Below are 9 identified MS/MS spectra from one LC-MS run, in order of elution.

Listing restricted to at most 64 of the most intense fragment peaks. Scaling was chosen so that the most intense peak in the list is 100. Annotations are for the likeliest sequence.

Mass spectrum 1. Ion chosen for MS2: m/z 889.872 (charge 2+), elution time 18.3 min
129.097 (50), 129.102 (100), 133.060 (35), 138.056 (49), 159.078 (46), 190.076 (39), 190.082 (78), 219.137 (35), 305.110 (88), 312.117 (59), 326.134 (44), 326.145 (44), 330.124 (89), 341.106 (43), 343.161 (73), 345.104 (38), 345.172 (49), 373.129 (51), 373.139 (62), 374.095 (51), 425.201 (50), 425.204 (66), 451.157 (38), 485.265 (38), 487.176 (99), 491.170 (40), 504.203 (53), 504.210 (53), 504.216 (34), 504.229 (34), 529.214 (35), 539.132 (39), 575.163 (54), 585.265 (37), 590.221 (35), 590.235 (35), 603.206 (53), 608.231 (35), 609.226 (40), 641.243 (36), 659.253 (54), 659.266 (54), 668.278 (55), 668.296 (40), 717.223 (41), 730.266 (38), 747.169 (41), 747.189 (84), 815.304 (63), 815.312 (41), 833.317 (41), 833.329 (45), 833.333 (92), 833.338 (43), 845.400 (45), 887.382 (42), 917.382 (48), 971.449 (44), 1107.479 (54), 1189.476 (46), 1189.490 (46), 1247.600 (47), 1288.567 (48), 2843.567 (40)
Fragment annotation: 133.060 y1, 190.082 y2, 305.110 y3, 312.117 b3-H2O, 330.124 b3, 343.161 int. NEV, 425.204 b4-H2O, 491.170 y5, 504.210 int. LQDM(ox), 590.235 y6, 668.296 b6-H2O, 815.312 b7-H2O, 833.329 y8, 833.333 b7, 1189.490 b10, 1288.567 b11
First choice: EAELQDM(ox)INEVDADGN (very strong, 99%)

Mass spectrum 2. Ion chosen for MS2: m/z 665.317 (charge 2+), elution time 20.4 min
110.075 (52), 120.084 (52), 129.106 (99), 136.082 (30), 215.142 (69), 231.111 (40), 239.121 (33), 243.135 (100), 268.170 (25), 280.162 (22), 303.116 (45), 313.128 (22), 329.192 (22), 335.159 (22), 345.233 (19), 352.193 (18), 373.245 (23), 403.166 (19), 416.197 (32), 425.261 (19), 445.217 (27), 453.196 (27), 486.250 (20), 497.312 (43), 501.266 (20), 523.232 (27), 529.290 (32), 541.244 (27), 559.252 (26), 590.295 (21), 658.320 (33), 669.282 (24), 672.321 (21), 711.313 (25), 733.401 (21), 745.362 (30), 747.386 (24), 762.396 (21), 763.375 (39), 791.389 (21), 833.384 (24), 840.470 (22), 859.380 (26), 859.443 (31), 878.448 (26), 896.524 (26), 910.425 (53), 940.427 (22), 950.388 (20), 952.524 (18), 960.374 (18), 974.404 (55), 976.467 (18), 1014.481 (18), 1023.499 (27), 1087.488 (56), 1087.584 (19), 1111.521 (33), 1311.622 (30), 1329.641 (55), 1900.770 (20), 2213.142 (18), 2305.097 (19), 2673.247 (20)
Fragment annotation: 215.142 a2, 243.135 b2, 303.116 y2, 416.197 y3, 529.290 y4, 658.320 y5, 672.321 b6, 745.362 y6, 910.425 y8-CH4SO, 1087.488 y9, 1329.641 p
First choice: LEIDNSELLHM(ox) (very strong, 98%)

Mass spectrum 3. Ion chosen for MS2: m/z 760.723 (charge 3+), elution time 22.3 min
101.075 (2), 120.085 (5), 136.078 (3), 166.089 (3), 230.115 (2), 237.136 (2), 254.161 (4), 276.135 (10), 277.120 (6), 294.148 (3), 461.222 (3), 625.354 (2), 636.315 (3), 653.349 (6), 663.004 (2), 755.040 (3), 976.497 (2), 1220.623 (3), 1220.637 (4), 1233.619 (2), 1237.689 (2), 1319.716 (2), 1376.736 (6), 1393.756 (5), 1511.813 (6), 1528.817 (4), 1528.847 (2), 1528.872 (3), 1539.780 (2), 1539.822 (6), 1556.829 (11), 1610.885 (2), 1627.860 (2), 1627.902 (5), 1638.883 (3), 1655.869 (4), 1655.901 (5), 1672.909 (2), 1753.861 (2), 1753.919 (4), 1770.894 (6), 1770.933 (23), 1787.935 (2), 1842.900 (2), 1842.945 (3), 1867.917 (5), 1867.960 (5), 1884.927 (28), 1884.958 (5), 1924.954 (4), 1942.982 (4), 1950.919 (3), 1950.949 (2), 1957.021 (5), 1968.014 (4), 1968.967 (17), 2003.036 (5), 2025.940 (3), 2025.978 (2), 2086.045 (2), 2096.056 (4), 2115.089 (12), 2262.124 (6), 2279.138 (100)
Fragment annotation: 136.078 imm Y, 166.089 y1, 237.136 b2-NH3, 254.161 b2, 276.135 y2-H2O, 277.120 y2-NH3, 294.148 y2, 625.354 a6, 636.315 b6-NH3, 653.349 b6, 755.040 p-NH3+++, 976.497 y17-H2O++, 1237.689 b11, 1319.716 b12-NH3, 1376.736 b13-NH3, 1393.756 b13, 1528.847 a14, 1539.822 b14-NH3, 1556.829 b14, 1638.883 b15-NH3, 1655.901 b15, 1753.919 b16-NH3, 1770.933 b16, 1867.960 b17-H2O, 1968.967 b18-H2O, 2115.089 b19
First choice: RPGRGEPRFIAVGYVDDTQF (strong, 90%)

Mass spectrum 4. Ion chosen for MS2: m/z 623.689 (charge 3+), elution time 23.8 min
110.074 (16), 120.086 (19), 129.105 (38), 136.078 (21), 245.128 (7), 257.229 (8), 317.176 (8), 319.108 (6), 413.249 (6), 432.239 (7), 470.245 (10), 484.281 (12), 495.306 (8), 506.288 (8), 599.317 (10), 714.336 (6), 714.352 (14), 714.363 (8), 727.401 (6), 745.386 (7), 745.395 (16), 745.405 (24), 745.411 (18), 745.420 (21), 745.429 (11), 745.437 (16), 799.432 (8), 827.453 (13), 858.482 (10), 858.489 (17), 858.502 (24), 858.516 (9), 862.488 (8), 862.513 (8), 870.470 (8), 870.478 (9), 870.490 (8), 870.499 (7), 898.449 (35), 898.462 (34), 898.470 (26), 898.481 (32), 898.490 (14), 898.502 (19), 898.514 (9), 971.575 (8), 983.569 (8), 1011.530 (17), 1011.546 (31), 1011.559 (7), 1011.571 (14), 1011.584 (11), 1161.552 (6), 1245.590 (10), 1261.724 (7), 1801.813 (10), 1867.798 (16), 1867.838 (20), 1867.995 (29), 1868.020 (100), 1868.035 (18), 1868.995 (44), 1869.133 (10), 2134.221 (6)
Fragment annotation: 432.239 y4, 470.245 b4, 506.288 b9++, 714.352 b6, 727.401 y8-H2O, 745.420 y8, 827.453 b7, 858.502 y9, 870.478 a8, 898.481 b8, 971.575 y10, 983.569 a9, 1011.559 b9
First choice: SPERPFLAILGGAKVADK (strong, 90%)

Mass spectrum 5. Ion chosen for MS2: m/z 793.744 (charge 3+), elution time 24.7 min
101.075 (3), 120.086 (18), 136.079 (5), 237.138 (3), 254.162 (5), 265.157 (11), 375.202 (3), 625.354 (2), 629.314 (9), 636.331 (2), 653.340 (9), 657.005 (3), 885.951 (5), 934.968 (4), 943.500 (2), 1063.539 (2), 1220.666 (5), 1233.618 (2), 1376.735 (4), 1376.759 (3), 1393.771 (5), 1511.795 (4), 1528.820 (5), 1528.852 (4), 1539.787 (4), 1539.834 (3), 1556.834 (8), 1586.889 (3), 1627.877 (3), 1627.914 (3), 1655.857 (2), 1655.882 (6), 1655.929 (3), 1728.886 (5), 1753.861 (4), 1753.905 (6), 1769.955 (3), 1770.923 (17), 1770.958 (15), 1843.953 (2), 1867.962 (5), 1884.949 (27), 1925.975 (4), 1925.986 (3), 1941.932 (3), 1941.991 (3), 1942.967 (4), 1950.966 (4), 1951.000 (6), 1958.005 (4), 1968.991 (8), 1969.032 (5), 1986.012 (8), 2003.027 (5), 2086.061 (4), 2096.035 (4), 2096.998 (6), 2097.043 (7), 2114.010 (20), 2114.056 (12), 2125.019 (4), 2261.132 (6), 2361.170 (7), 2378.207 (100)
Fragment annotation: 237.138 b2-NH3, 254.162 b2, 265.157 y2, 375.202 y3-H2O, 625.354 a6, 636.331 b6-NH3, 653.340 b6, 934.968 b17-NH3++, 943.500 b17++, 1063.539 y19++, 1220.666 b11-NH3, 1376.759 b13-NH3, 1393.771 b13, 1528.852 a14, 1539.834 b14-NH3, 1556.834 b14, 1627.914 a15, 1655.929 b15, 1753.905 b16-NH3, 1770.923 b16, 1867.962 b17-H2O, 1968.991 b18-H2O, 2097.043 b19-H2O
First choice: RPGRGEPRFIAVGYVDDTQFV (strong, 90%)

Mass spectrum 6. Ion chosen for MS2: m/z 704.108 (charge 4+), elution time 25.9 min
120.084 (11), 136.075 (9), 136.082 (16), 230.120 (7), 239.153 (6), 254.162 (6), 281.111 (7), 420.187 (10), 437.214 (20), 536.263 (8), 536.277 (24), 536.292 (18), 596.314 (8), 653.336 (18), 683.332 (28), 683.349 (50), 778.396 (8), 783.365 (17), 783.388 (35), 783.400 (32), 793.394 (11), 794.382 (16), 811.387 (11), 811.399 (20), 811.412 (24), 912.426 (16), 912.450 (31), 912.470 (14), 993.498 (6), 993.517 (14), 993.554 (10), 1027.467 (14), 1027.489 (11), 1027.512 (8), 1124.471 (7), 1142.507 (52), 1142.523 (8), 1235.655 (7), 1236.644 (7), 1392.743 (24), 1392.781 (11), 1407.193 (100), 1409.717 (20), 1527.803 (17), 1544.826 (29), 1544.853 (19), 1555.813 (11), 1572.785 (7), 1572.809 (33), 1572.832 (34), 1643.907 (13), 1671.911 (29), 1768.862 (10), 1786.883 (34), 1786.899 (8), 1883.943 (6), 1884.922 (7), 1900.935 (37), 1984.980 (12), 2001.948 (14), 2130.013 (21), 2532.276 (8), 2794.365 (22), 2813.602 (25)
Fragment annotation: 136.075 imm Y, 254.162 b2, 281.111 y2, 420.187 y3-NH3, 437.214 y3, 536.277 y4, 596.314 b16+++, 653.336 b6, 683.349 y5, 778.396 b14-NH3++, 793.394 y6-H2O, 794.382 y6-NH3, 811.412 y6, 912.450 y7, 993.498 b18-NH3++, 1027.489 y8, 1142.507 y9, 1235.655 b11-H2O, 1236.644 b11-NH3, 1392.743 b13-NH3, 1555.813 b14-NH3, 1572.832 b14, 1643.907 a15, 1671.911 b15, 1786.899 b16, 1883.943 b17-H2O, 1884.922 b17-NH3, 1984.980 b18-H2O
First choice: RPGRGEPRFISVGYVDDTQFVRFD (strong, 90%)

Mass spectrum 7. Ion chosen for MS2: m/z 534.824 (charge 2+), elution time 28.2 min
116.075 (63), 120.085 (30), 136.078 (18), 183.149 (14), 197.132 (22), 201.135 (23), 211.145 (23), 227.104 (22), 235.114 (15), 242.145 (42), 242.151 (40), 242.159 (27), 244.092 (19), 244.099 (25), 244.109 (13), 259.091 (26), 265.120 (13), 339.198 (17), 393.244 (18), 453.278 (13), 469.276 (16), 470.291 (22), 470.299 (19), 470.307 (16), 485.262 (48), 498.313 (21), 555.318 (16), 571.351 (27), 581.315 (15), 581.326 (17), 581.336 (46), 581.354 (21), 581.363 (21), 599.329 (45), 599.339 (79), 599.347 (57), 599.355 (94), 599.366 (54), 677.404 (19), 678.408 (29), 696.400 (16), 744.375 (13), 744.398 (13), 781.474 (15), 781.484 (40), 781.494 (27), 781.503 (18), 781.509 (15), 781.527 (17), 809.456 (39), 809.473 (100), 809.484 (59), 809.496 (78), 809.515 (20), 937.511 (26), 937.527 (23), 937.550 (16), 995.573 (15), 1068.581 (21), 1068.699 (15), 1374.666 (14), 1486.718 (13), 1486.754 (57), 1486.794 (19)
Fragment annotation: 242.151 y2-H2O, 453.278 y4-NH3, 469.276 b8++, 470.299 y4, 470.307 a4, 498.313 b4, 571.351 y5, 581.336 b5-H2O, 599.355 b5, 696.400 b6, 781.494 a7, 809.484 b7, 937.550 b8
First choice: RDILTPIQI (strong, 90%)

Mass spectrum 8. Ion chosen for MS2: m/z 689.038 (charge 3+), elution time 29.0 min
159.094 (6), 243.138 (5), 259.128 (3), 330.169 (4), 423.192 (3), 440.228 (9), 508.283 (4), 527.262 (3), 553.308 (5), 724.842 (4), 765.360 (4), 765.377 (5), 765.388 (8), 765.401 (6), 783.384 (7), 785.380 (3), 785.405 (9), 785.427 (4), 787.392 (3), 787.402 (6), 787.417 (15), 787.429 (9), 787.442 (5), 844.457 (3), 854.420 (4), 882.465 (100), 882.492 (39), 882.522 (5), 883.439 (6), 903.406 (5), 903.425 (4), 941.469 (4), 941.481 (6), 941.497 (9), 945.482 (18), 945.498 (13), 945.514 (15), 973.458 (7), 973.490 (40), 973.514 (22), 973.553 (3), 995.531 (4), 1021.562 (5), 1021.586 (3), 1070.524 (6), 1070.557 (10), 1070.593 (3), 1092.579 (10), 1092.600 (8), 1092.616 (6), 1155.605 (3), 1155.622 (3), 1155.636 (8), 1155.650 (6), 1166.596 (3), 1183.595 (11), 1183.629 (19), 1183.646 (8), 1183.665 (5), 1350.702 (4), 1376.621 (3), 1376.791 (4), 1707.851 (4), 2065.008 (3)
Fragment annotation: 159.094 imm W, 330.169 y3, 527.262 b9-NH3++, 553.308 int. PGERI, 785.405 y7, 787.417 b7, 882.465 y8, 945.498 a8, 973.490 b8, 1070.557 b9, 1092.600 y10, 1155.636 a10, 1166.596 b10-NH3, 1183.629 b10
First choice: VVFRNGNWPIPGERIPDV (strong, 90%)

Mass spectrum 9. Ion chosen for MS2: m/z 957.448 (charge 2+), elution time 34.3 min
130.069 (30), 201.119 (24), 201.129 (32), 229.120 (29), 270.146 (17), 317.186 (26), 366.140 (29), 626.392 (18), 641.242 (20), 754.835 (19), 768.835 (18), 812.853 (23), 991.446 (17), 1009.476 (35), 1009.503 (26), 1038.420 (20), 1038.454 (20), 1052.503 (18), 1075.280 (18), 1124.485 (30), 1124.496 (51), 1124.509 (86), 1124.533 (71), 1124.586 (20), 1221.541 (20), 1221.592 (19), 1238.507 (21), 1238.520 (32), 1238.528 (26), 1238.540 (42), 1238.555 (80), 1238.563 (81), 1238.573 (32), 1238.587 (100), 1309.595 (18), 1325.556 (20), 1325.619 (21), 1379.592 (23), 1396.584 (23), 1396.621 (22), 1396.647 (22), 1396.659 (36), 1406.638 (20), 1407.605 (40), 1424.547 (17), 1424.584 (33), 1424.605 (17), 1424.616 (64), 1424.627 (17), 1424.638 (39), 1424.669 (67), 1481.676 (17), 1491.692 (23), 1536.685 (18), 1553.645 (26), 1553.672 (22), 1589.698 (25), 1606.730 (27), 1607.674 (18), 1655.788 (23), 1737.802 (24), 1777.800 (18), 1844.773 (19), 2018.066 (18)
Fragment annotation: 229.120 b2, 768.835 b13-NH3++, 812.853 b14++, 1009.503 b9, 1124.533 b10, 1221.541 b11-NH3, 1238.563 b11, 1396.647 a12, 1406.638 b12-H2O, 1407.605 b12-NH3, 1424.638 b12, 1536.685 b13-NH3, 1553.672 b13, 1606.730 b14-H2O, 1607.674 b14-NH3, 1737.802 b15
First choice: DLSSLSRYSDNWEAITG (very strong, 99%)

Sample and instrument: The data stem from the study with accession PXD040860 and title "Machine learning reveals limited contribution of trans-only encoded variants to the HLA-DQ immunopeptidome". The analysed material came from Homo sapiens. Sample details: run type: fraction series; strain: IHW09084; material: HLA-homozygous B lymphoblastoid cells; medium: RPMI with 15% fetal bovine serum and sodium pyruvate; extract: HLA-DQ-bound peptides (SPVL3 antibody affinity eluate); fraction: RP-HPLC fraction 23. Take into account that no protease digestion was applied to these peptides. Acquisition was done on TripleTOF 5600.